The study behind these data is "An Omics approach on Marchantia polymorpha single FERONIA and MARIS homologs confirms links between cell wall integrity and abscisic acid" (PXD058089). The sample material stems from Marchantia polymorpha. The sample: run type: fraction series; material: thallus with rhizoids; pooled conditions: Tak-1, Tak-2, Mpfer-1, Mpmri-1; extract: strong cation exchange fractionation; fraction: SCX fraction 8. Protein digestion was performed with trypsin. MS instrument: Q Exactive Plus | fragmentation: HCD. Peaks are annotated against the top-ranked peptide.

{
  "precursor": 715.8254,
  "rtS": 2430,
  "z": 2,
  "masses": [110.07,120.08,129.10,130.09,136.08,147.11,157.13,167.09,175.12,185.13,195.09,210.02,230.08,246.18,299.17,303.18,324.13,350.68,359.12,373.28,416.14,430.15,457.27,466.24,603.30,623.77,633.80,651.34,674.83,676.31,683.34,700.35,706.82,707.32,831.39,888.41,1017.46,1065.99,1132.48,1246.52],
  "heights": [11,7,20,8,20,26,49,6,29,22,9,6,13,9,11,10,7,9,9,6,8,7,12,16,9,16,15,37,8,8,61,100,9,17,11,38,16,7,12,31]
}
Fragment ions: 110.07 immonium H; 136.08 immonium Y; 157.13 a2; 175.12 y1; 185.13 b2; 230.08 internal-ND; 299.17 b3; 303.18 y2; 416.14 internal-NDEG; 466.24 y3; 603.30 y4; 623.77 y10++; 700.35 y5; 706.82 p-H2O++; 707.32 p-NH3++; 831.39 y6; 888.41 y7; 1017.46 y8; 1132.48 y9; 1246.52 y10
Leading candidate: AINDEGMPHYQR, near certain
Mods: none
Precursor mass error: -3.2 ppm
Matched intensity: 62%
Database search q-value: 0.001
From protein: Uncharacterized protein (Mp_5g00390, A0AAF6BDF6)
Position in protein: 318-329
Neutral mass: 1429.636 Da